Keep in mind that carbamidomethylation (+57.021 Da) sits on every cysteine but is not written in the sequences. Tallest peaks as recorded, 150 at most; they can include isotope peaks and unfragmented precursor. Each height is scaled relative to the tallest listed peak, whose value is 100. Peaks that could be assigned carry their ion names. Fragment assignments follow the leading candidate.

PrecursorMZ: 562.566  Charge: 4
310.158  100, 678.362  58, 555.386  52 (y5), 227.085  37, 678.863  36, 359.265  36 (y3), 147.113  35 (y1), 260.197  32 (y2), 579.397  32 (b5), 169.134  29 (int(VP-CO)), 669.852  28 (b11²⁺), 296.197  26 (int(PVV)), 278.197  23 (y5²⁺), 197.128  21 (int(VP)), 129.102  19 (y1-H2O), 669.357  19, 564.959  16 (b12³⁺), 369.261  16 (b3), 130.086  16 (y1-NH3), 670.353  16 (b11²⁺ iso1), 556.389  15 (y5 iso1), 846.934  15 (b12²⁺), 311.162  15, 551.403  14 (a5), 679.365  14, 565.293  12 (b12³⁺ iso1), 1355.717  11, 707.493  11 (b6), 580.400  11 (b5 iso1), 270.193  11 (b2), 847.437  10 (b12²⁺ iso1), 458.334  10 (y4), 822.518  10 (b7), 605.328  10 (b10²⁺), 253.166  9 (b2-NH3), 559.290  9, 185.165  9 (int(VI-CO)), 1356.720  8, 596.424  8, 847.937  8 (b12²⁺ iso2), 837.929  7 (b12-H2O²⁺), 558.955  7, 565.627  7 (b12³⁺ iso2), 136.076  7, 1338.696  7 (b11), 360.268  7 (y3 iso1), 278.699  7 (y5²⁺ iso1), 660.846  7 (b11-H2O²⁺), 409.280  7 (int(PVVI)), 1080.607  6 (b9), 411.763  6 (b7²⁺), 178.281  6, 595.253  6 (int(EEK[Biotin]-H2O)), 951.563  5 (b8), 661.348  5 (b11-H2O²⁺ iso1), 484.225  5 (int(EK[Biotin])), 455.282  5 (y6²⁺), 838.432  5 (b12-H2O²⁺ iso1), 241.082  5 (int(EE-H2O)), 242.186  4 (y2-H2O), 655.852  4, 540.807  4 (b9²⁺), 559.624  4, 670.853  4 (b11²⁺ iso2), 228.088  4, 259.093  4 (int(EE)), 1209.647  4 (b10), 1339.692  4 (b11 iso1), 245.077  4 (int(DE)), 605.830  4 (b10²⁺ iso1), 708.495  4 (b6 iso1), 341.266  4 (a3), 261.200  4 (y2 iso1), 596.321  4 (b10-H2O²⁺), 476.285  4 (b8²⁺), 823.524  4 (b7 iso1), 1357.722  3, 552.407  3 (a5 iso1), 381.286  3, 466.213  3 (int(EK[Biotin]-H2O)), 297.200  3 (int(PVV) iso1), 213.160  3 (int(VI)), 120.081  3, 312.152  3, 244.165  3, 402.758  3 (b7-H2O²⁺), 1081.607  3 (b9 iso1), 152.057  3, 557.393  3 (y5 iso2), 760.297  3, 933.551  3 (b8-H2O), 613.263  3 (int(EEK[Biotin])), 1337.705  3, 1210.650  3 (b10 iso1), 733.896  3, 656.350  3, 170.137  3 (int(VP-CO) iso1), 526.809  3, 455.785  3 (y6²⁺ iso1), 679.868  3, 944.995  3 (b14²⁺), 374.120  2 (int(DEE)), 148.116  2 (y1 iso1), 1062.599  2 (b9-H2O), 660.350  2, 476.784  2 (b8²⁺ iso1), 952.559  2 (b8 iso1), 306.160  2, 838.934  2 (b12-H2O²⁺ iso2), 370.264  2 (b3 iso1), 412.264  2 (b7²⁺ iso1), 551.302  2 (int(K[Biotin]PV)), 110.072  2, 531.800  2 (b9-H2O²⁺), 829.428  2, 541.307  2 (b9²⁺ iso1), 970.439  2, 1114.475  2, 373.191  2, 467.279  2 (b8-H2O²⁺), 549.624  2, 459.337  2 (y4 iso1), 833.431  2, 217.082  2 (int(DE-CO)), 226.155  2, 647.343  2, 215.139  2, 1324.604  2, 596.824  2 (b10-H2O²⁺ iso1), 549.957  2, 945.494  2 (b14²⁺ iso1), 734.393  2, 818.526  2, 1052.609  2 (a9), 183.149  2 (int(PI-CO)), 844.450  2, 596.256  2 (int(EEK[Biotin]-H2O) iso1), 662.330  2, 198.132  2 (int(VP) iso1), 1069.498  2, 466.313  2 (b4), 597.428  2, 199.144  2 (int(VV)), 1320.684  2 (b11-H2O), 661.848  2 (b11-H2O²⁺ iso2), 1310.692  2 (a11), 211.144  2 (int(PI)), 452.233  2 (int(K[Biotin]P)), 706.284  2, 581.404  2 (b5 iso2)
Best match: IRVPIKDEEEEK[Biotin]PVVIK
ID confidence: highly likely
Runners-up: -
Elemental formula: C101H171N25O30S | Calculated mass: 2246.2344 Da | Explained intensity: 65% | Bonds covered: 15 of 16 | Protein's organism: Mus musculus | Residues the ladder does not order: I1-R2

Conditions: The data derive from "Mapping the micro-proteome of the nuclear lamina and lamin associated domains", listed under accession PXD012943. This one is from Mus musculus. Proximity labelling (BioID with BioSITe peptide enrichment) in mouse fibroblasts maps proteins at the nuclear lamina and lamin-associated domains (LADs). Cells expressing BirA-m6A-tracer with DD-Dam-LMNB1 were grown with or without shield-1 ligand, and compared with LAP2β-BioID and BirA-m6A-tracer-only controls. Digestion of the proteins employed trypsin. How were the spectra acquired? On LTQ Orbitrap, using HCD.